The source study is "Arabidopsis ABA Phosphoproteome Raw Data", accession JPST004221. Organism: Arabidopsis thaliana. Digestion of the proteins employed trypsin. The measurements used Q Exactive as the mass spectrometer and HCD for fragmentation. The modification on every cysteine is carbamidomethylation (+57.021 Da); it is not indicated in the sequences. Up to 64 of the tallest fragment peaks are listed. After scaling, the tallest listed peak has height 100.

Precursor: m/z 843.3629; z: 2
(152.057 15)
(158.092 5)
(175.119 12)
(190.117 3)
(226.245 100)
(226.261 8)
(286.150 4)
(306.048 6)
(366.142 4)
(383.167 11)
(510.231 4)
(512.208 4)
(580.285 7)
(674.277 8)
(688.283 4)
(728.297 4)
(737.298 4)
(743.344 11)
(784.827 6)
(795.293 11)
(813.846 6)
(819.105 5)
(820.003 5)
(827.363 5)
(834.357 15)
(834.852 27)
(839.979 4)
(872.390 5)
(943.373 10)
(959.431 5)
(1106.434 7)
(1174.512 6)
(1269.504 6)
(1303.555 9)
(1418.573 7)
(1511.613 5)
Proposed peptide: [Gln->pyro-Glu]-QRDETNSEYYQNR
Estimated probability: 0.99
Modifications: cyclisation to pyroglutamate on the N-terminus; Elemental formula: C69H100N22O28; Calculated mass: 1684.7077 Da; Precursor mass error: +2.1 ppm; Intensity explained: 44%; Bond coverage: 9 of 12; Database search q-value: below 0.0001; Stretches of unproven order: Q1-R2, T5-N6, Q11-N12
Peaks accounted for:
(152.057 15) (unknown)
(158.092 5) (y1-NH3)
(175.119 12) (y1)
(190.117 3) (unknown)
(226.245 100) (unknown)
(226.261 8) (unknown)
(286.150 4) (unknown)
(306.048 6) (unknown)
(366.142 4) (b3-NH3)
(383.167 11) (b3)
(510.231 4) (unknown)
(512.208 4) (b4)
(580.285 7) (y4)
(674.277 8) (unknown)
(688.283 4) (unknown)
(728.297 4) (unknown)
(737.298 4) (unknown)
(743.344 11) (y5)
(784.827 6) (unknown)
(795.293 11) (unknown)
(813.846 6) (unknown)
(819.105 5) (unknown)
(820.003 5) (unknown)
(827.363 5) (unknown)
(834.357 15) (prec-H2O²⁺)
(834.852 27) (prec-NH3²⁺)
(839.979 4) (unknown)
(872.390 5) (y6)
(943.373 10) (b8)
(959.431 5) (y7)
(1106.434 7) (b9)
(1174.512 6) (y9)
(1269.504 6) (b10)
(1303.555 9) (y10)
(1418.573 7) (y11)
(1511.613 5) (b12)